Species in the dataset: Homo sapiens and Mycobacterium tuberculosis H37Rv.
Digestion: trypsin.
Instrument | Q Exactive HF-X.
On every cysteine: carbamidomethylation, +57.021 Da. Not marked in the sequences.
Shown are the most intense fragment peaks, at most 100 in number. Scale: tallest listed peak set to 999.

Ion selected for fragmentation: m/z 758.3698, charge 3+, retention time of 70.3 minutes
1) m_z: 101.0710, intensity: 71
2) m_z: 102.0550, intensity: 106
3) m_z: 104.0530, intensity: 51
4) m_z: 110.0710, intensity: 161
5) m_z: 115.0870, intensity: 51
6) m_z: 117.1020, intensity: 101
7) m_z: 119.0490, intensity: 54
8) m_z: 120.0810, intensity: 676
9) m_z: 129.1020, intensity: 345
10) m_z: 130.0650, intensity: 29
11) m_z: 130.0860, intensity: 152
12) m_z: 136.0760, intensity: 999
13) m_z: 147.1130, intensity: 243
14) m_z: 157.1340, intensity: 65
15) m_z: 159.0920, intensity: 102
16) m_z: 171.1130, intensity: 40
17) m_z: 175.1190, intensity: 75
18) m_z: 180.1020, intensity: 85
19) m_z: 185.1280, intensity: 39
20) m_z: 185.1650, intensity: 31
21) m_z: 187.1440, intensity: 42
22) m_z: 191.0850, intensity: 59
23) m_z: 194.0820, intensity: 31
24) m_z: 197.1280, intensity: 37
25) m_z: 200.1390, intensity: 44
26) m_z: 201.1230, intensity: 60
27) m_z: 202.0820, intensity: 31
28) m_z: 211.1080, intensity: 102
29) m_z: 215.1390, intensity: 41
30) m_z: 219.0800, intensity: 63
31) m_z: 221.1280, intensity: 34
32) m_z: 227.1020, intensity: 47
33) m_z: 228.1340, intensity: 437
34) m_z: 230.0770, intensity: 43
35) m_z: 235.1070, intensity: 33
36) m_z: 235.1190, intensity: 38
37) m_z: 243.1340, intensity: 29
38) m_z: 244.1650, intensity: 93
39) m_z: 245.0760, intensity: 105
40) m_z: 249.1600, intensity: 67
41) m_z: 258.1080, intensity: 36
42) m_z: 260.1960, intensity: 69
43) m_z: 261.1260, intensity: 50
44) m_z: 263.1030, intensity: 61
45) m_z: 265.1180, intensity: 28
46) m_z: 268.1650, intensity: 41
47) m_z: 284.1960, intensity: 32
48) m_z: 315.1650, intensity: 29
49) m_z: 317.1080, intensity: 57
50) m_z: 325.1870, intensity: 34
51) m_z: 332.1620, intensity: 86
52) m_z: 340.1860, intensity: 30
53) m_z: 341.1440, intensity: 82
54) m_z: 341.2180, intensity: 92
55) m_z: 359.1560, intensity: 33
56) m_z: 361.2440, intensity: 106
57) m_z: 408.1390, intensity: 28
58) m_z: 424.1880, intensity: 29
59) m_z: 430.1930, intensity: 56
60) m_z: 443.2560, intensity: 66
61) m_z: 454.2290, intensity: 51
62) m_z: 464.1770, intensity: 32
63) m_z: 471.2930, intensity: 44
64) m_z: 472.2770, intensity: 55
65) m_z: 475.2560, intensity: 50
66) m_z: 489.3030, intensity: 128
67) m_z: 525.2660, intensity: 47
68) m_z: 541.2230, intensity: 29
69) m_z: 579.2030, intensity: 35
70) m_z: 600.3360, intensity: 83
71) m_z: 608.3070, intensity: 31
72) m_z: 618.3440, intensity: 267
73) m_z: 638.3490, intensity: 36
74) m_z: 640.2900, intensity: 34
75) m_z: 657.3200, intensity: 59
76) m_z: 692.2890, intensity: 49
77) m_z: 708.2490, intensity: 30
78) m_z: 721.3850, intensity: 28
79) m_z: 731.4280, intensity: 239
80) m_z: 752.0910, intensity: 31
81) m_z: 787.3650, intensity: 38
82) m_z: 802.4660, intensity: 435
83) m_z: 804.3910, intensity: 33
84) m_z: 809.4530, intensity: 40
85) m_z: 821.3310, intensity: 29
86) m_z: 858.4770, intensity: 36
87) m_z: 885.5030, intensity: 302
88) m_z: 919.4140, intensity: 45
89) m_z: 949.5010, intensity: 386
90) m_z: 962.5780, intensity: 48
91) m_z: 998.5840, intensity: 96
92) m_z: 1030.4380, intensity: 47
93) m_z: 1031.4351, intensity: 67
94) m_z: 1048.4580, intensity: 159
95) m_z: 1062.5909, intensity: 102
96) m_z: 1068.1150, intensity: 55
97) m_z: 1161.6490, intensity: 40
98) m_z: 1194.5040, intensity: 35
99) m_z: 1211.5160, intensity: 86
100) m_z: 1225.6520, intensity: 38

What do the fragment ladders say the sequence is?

Neutral precursor mass: 2272.088 Da, from m/z 758.3698 at charge 3+.

Reading the y ions from the C-terminus, with water plus a proton (19.018) as the start:
y1 147.1130: +128.0952 = K
y2 260.1960: +113.0830 = L/I
y3 361.2440: +101.0480 = T
y4 489.3030: +128.0590 = Q
y5 618.3440: +129.0410 = E
y6 731.4280: +113.0840 = L/I
y7 802.4660: +71.0380 = A
y8 949.5010: +147.0350 = M(+15.99)
y9 1062.5909: +113.0899 = L/I
y10 1225.6520: +163.0611 = Y
Subtract the last y ion from the whole peptide (MH+): 1047.44 = residues left unassigned

Take a proton (1.007) as the start and read the b series from the N-terminus:
b2 228.1340: +227.1267 = possibly A + R, or L/I + N, or Q + V (order not shown)
b3 341.2180: +113.0840 = L/I
b ion 657.3200: +316.1020 = residues left unassigned
b ion 804.3910: +147.0710 = F
b ion 919.4140: +115.0230 = D
b ion 1048.4580: +129.0440 = E
b ion 1211.5160: +163.0580 = Y

The steps fix {227.1267}L{316.1020}FDEYLM[Oxidation]ALEQTLK, where a mass stands for residues that they leave open. L = Leu or Ile.

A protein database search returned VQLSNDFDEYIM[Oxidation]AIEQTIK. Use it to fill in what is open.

The gap of 227.1267 is VQ, calculated 227.127.
The gap of 316.1020 is SND, calculated 316.102.
Peptide mass: 2272.093 Da (calculated).

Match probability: 0.99
Ions assigned: Q immonium = 101.0710 | E immonium = 102.0550 | M immonium = 104.0530 | F immonium = 120.0810 | y1-H2O = 129.1020 | y1-NH3 = 130.0860 | Y immonium = 136.0760 | y1 = 147.1130 | internal AI-CO = 157.1340 | internal AI = 185.1280 | internal TI-CO = 187.1440 | internal M[Oxidation]A-CO = 191.0850 | internal TI-H2O = 197.1280 | a2 = 200.1390 | internal LS = 201.1230 | internal SN = 202.0820 | b2-NH3 = 211.1080 | internal TI = 215.1390 | internal M[Oxidation]A = 219.0800 | b2 = 228.1340 | internal ND = 230.0770 | internal DF-CO = 235.1070 | internal IE = 243.1340 | internal DE = 245.0760 | internal EQ = 258.1080 | y2 = 260.1960 | internal IM[Oxidation] = 261.1260 | internal DF = 263.1030 | internal LSN = 315.1650 | internal SND = 317.1080 | internal IM[Oxidation]A = 332.1620 | internal EQT-H2O = 341.1440 | b3 = 341.2180 | internal EQT = 359.1560 | y3 = 361.2440 | internal DEY = 408.1390 | internal YIM[Oxidation] = 424.1880 | internal LSND = 430.1930 | y8-CH4SO^2 = 443.2560 | internal SNDF = 464.1770 | y4-H2O = 471.2930 | y4-NH3 = 472.2770 | y8^2 = 475.2560 | y4 = 489.3030 | b5-NH3 = 525.2660 | y5-H2O = 600.3360 | y5 = 618.3440 | b6-NH3 = 640.2900 | b6 = 657.3200 | y6 = 731.4280 | b7-NH3 = 787.3650 | y7 = 802.4660 | b7 = 804.3910 | y8-CH4SO = 885.5030 | b8 = 919.4140 | y8 = 949.5010 | y9-CH4SO = 998.5840 | b9-H2O = 1030.4380 | b9-NH3 = 1031.4351 | b9 = 1048.4580 | y9 = 1062.5909 | y10-CH4SO = 1161.6490 | b10-NH3 = 1194.5040 | b10 = 1211.5160 | y10 = 1225.6520